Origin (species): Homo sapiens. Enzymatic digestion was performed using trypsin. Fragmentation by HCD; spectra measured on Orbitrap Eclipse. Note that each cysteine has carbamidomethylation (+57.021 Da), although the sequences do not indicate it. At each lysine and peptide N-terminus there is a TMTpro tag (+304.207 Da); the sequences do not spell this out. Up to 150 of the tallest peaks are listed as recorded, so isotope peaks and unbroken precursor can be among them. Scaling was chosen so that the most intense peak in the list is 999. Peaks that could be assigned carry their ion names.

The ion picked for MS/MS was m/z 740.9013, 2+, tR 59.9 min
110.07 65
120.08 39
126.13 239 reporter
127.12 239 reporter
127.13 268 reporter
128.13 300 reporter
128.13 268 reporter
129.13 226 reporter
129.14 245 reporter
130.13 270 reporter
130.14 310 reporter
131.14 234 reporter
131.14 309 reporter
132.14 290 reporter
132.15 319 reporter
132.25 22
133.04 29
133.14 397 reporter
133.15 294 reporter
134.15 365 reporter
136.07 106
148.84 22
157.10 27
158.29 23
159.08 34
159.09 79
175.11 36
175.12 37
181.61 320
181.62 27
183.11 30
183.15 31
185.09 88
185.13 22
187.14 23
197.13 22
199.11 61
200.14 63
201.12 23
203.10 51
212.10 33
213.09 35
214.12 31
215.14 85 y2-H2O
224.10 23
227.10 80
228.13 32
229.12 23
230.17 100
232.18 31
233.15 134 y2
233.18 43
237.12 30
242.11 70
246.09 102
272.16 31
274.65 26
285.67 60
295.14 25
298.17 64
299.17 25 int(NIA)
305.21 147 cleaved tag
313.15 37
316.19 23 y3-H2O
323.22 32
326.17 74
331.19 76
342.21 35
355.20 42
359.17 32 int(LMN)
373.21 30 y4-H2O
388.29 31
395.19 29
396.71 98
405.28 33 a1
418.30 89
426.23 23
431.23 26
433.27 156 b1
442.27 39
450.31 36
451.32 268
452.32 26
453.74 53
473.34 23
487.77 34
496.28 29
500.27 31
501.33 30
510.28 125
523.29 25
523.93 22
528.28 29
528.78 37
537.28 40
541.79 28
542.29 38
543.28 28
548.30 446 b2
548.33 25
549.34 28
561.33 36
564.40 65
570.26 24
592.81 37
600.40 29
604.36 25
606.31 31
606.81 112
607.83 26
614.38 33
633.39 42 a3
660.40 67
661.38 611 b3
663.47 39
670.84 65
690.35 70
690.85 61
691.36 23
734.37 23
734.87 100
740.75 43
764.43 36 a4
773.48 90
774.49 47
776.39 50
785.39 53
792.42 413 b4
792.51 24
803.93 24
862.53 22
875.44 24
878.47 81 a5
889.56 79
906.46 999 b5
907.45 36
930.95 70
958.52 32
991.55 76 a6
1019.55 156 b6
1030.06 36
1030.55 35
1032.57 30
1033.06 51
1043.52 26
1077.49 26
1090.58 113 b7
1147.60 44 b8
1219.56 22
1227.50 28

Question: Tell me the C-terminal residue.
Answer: Leucine or isoleucine (L/I)

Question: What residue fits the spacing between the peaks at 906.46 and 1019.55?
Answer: The spacing of 113.09 matches leucine or isoleucine (L/I), whose residue mass is 113.08.

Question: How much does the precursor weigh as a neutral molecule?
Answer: Subtract 1.00728 from the m/z and multiply the result by 2: 1479.788 Da.

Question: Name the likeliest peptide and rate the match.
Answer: QDLMNIAGTTL
Confidence: confident, 99%

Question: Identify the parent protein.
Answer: T-complex protein 1 subunit beta (CCT2, P78371), residues 157 to 167.

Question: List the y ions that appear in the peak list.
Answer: y2.